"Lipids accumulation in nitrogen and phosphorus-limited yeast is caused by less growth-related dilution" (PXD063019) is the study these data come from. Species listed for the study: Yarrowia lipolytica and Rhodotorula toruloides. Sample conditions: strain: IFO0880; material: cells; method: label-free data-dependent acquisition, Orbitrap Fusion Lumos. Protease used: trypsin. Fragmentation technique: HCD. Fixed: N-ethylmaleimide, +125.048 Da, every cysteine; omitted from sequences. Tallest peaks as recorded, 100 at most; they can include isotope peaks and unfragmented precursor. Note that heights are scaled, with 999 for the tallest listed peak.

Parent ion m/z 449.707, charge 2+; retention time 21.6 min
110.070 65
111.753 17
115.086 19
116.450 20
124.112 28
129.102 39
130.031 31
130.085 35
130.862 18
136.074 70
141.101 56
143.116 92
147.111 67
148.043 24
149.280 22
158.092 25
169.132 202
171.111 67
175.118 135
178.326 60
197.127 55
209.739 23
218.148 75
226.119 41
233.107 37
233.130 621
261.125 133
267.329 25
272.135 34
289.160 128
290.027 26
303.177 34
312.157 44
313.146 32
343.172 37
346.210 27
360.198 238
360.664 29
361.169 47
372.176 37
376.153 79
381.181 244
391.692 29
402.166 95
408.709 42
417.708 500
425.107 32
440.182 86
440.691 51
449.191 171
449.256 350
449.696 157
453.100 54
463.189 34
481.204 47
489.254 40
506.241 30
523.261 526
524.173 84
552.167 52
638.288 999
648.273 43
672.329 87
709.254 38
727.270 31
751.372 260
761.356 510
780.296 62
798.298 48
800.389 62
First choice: M[+15.9949]LDYANR - firm, 99%
PTMs: oxidation on M1 | Elemental formula: C37H59N11O13S | Theoretical neutral mass: 897.4015 Da | Matched intensity: 51% | Bonds covered: 6 of 6 | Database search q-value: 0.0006 | Source protein: Eukaryotic translation initiation factor 3 subunit C (NIP1, A0A511KBN6)
Fragment matches:
* 136.074 = Imm-Y
* 158.092 = y1-NH3
* 175.118 = y1
* 197.127 = b2-CH4SO
* 233.130 = a2
* 261.125 = b2
* 272.135 = y2-NH3
* 289.160 = y2
* 312.157 = b3-CH4SO
* 343.172 = y3-NH3
* 360.198 = y3
* 376.153 = b3
* 417.708 = p-CH4SO++
* 523.261 = y4
* 638.288 = y5
* 751.372 = y6